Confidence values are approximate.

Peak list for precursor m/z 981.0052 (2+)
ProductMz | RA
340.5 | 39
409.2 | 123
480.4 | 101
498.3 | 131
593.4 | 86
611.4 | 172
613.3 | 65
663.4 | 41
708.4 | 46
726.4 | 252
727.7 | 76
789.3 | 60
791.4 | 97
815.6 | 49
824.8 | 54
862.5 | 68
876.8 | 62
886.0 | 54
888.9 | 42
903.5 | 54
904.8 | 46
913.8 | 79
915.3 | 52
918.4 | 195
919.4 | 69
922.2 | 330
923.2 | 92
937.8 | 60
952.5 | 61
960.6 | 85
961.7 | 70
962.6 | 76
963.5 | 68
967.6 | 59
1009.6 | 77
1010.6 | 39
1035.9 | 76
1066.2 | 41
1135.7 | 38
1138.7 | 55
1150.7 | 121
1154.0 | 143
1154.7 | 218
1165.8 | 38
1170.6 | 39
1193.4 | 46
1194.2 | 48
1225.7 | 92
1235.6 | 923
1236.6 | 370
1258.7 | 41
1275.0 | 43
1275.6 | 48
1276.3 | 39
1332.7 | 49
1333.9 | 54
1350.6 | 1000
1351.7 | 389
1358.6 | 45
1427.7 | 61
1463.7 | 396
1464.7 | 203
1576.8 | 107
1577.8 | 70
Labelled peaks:
y5	663.4
y6 +Q	791.4
y7 +A	862.5
y8 +F	1009.6
y10 +PE	1235.6
y11 +D	1350.6
y12 +I	1463.7
y13 +L	1576.8
y15++ +SL	888.9
b5	498.3
b6 +I	611.4
b7 +D	726.4
b9 +PE	952.5
b11 +FA	1170.6
b13 +QE	1427.7
y11-H2O	1332.7
b5-H2O	480.4
b6-H2O	593.4
b7-H2O	708.4
y8 isotope	1010.6
y10 isotope	1236.6
y11 isotope	1351.7
y12 isotope	1464.7
y13 isotope	1577.8
Possible peptides:
* LASLLIDPEFAQEMVER - 99%
Theoretical neutral mass: 1959.9976 Da; Error: -0.9 ppm; Matched intensity: 61%; Cleavages seen: 10 of 16; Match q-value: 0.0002; Taxon: Ceratopteris richardii; Observed mass: 1959.996 Da; Order not shown by the fragments: L1-A2, S3-L4, P8-E9, M14-R17

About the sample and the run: Sample origin: Ceratopteris richardii. Recorded for this sample: run type: fraction series; material: frond extract; extract: native extract, size exclusion chromatography. Proteins were proteolysed with trypsin. The data come from Orbitrap Fusion. MS2 resolution: low (0.5 m/z tolerance).